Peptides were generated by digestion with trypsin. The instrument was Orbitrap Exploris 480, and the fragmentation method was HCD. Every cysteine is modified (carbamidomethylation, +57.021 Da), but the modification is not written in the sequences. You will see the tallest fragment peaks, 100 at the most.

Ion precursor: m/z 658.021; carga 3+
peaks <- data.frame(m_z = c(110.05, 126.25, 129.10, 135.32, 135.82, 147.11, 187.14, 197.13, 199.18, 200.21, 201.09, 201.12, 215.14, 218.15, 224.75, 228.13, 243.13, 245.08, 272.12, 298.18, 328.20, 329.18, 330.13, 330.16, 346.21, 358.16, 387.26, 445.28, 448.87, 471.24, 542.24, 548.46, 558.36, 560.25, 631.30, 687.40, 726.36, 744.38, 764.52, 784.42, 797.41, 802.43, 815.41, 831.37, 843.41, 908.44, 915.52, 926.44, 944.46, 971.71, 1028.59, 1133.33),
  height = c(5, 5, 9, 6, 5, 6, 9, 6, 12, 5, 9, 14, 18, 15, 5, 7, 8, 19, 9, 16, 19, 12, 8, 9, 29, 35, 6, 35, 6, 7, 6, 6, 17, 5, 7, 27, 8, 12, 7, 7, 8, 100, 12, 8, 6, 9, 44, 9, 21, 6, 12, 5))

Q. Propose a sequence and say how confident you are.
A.
#1 ITTVEEAAELIDELVQAK: 99%

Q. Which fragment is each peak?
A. y1-H2O 129.10, y1 147.11, a2 187.14, b2-H2O 197.13, internal EA 201.09, y2-NH3 201.12, b2 215.14, y2 218.15, internal VQ 228.13, internal EL 243.13, internal DE 245.08, internal EAA 272.12, b3-H2O 298.18, y3-H2O 328.20, y3-NH3 329.18, internal EEA 330.13, internal TVE 330.16, y3 346.21, internal VEE 358.16, y4 445.28, internal ELID 471.24, y5 558.36, y6 687.40, b7-H2O 726.36, b7 744.38, y7-H2O 784.42, b8-H2O 797.41, y7 802.43, b8 815.41, y8 915.52, b9-H2O 926.44, b9 944.46, y9 1028.59

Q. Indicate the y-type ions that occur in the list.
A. y1, y2, y3, y4, y5, y6, y7, y8 and y9.

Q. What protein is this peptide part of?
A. Acyl carrier protein, chloroplastic (ACL1.A1, P10352, Brassica napus), residues 116 to 133.